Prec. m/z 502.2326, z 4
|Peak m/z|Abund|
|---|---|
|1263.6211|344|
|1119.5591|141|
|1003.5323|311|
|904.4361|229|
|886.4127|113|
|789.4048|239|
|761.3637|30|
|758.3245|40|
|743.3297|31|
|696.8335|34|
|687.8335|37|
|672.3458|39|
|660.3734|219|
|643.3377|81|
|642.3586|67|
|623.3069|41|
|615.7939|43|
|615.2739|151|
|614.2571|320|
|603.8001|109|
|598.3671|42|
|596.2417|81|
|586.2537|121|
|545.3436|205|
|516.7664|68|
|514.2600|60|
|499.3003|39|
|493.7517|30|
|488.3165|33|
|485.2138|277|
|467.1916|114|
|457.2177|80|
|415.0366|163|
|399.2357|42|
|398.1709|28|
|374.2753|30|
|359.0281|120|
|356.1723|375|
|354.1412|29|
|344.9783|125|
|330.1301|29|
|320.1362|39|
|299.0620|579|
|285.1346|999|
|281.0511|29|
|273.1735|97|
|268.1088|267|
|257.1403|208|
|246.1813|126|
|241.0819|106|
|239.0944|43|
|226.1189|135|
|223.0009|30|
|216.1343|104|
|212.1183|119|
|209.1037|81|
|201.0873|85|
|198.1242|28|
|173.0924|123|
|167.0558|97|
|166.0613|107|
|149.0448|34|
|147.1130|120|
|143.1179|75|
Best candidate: FHAEEEGSSKDEN[+0.9840]GNKVK, probability 99%
Mods: deamidation on N13
Elemental formula: C83H128N24O34
Calculated monoisotopic mass: 2004.9025 Da
Error: -0.6 ppm
Backbone bonds with an ion: 16 of 17
Stretches of unproven order: F1-H2
Identified fragments:
mz,ion
147.1130,y1
173.0924,int(AE-CO)
198.1242,int(SK-H2O)
201.0873,int(AE)
209.1037,int(HA)
216.1343,int(SK)
246.1813,y2
257.1403,a2
273.1735,y5²⁺
285.1346,b2
330.1301,int(AEE)
356.1723,b3
374.2753,y3
399.2357,int(GNKV)
457.2177,a4
467.1916,int(HAEE)
485.2138,b4
488.3165,y4
516.7664,y9²⁺
545.3436,y5
596.2417,b5-H2O
603.8001,y11²⁺
614.2571,b5
623.3069,y12-H2O²⁺
643.3377,y6-NH3
660.3734,y6
687.8335,y13-H2O²⁺
696.8335,y13²⁺
761.3637,y14²⁺
789.4048,y7
904.4361,y8
1119.5591,y10
1263.6211,y12

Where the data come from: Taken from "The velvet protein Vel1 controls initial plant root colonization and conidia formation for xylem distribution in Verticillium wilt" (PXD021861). Source organism: Verticillium dahliae JR2. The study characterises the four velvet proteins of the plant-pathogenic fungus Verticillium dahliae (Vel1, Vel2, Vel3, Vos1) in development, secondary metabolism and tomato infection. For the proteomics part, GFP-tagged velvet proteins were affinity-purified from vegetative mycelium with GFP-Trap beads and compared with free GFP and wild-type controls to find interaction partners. Experimental condition: strain: JR2; material: mycelium; medium: potato dextrose medium; time: 72 h growth; extract: GFP-Trap affinity pull-down. The sample was digested using trypsin. The instrument used was Q Exactive HF. Processing: isotope clusters collapsed and converted to charge 1; other peaks left as measured.